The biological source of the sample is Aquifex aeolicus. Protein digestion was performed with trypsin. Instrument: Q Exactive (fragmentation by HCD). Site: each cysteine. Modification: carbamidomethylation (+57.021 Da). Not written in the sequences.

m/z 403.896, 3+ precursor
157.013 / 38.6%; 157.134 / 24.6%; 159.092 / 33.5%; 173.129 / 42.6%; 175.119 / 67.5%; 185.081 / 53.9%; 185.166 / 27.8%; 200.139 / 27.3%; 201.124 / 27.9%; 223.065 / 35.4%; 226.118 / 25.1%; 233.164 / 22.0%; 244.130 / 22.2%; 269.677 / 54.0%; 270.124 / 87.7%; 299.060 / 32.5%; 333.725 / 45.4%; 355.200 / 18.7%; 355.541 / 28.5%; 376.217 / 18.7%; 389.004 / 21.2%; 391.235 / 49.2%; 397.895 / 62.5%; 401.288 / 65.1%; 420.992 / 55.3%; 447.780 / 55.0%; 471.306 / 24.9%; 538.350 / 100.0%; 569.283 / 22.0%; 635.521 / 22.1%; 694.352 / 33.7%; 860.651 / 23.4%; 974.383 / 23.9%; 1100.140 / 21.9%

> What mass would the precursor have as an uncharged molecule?
Computed: 1208.666 Da. Method: (m/z − 1.00728) × 3.

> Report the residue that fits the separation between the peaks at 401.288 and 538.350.
The observed gap, 137.062, agrees with the residue mass of histidine (H), 137.059.

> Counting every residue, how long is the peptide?
A total of 9 residues.

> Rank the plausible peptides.
EWLDKHLLR
Posterior probability: 99%

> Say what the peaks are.
* 538.35 = y_4
* 175.12 = y_1
* 401.29 = y_3
* 397.90 = precursor-H2O+++
* 447.78 = y_7++
* 269.68 = y_4++
* 391.24 = y_6++
* 333.73 = y_5++
* 159.09 = Imm-W
* 244.13 = internal DK

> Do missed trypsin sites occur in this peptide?
It contains 1, located after K5.

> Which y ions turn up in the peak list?
y1, y3, y4, y5, y6 and y7.

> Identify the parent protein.
Glutamate synthase [NADPH] large chain (gltB, O67512), residues 414 to 422.

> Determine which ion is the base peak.
The peak at m/z 538.350 is y_4: the last 4 residues (HLLR), charge 1+.